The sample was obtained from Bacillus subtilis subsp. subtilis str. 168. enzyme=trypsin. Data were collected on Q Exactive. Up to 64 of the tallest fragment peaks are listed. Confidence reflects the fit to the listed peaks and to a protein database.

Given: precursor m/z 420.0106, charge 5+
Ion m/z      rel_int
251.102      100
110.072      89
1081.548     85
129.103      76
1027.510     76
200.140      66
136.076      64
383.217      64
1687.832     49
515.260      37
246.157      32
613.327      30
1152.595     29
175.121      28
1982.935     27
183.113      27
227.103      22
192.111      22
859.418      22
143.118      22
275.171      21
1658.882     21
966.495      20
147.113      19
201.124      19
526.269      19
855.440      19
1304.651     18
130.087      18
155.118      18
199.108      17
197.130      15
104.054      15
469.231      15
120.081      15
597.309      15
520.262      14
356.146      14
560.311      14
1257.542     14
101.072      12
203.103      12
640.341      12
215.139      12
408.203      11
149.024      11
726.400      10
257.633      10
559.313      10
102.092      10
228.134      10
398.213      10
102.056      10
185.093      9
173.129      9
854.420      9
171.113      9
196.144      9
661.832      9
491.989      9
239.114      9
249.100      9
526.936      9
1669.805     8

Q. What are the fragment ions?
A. [(175.121, "y1 +R"), (246.157, "y2 +A"), (383.217, "y3 +H"), (192.111, "y3++"), (257.633, "y4++ +M"), (613.327, "y5 +V"), (726.400, "y6 +L"), (855.440, "y7 +E"), (1081.548, "y9 +PE"), (526.269, "y13+++"), (1982.935, "y16 +DYQ"), (966.495, "y8-H2O"), (1687.832, "y14-NH3"), (201.124, "a2"), (356.146, "int. PEE"), (469.231, "int. PEEL"), (101.072, "imm. Q"), (102.056, "imm. E"), (104.054, "imm. M"), (110.072, "imm. H"), (136.076, "imm. Y")]

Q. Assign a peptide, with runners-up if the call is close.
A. LDYQHTEKPEELVMHAR (99%)

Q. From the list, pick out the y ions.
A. y1, y2, y3, y4, y5, y6, y7, y9, y13 and y16.

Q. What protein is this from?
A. Lactate utilization protein B (lutB, O07021), residues 174 to 190.